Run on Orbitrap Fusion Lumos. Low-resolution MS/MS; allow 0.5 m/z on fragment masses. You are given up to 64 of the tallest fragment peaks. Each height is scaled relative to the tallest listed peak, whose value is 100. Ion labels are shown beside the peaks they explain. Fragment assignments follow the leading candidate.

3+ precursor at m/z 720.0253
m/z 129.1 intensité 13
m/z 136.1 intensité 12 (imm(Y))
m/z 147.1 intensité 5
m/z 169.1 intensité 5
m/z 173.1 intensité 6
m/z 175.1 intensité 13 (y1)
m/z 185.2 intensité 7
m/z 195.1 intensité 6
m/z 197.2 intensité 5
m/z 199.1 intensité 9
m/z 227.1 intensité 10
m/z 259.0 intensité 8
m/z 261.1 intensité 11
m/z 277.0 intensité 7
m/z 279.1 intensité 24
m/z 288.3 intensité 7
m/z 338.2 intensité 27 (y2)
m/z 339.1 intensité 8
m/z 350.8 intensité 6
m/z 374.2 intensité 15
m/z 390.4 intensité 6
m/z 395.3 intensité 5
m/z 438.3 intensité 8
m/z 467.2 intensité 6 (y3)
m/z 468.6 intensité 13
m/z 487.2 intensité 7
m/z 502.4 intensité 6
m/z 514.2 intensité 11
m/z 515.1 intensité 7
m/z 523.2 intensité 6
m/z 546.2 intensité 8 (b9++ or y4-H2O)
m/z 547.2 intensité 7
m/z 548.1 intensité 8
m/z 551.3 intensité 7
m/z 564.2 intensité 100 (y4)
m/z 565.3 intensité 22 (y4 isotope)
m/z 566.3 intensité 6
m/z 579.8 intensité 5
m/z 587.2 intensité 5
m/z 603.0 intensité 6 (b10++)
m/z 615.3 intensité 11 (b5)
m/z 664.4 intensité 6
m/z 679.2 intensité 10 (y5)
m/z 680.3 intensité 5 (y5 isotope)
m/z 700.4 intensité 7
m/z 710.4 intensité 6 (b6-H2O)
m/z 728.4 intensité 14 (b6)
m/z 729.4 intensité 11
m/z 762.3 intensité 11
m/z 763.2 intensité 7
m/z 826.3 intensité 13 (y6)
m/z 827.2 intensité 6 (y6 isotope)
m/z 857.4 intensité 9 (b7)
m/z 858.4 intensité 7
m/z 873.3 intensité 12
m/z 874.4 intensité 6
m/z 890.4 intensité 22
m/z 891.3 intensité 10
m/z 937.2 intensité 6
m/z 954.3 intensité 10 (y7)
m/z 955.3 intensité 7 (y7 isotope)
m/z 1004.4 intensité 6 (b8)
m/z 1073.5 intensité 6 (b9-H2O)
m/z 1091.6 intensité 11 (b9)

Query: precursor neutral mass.
It is 2157.054 Da, since (m/z − 1.00728) × 3 gives that value.

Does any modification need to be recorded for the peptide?
Yes (oxidation on M4, oxidation on M8 and oxidation on M12).

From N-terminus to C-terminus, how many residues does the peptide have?
The peptide has 17 residues.

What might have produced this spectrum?
KLLM[Oxidation]LIEM[Oxidation]SLQM[Oxidation]DPEYR
Confidence: 99%

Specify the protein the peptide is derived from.
Vesicle-fusing ATPase (Nsf, Q9QUL6), residues 709 to 725.

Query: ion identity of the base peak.
Peak at m/z 564.2, assigned y4: the last 4 residues (PEYR), charge 1+.